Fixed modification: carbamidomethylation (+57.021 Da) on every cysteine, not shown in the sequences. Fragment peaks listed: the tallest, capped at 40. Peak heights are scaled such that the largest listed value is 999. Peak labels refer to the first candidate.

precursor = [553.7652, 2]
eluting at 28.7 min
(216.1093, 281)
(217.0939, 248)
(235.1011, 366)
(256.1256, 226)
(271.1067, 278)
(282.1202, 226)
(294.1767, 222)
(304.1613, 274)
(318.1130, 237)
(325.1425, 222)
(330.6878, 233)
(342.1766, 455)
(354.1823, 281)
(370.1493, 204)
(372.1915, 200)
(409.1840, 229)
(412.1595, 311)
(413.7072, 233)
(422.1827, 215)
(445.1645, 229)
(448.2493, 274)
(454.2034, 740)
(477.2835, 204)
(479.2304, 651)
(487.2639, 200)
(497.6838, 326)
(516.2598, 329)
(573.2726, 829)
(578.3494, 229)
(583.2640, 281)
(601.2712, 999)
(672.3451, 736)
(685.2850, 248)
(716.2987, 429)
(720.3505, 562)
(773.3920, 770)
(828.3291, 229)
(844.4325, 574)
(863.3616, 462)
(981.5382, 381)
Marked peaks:
ion	m/z
y4	448.25
y6 +SH	672.35
y7 +T	773.39
y8 +A	844.43
b7	716.30
b8 +F	863.36
y8-H2O++	413.71
SHG internal	282.12
Rank 1: DFATSHGFPK (prob. 0.99)
Mods: none
Formula: C51H71N13O15
Mass error: -3.1 ppm
Intensity explained: 25%
Bonds covered: 6 of 9
Residues the ladder does not order: D1-F2, S5-H6, P9-K10

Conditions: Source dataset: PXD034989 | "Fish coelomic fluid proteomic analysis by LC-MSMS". Proteolysis: trypsin. Which instrument? timsTOF Pro.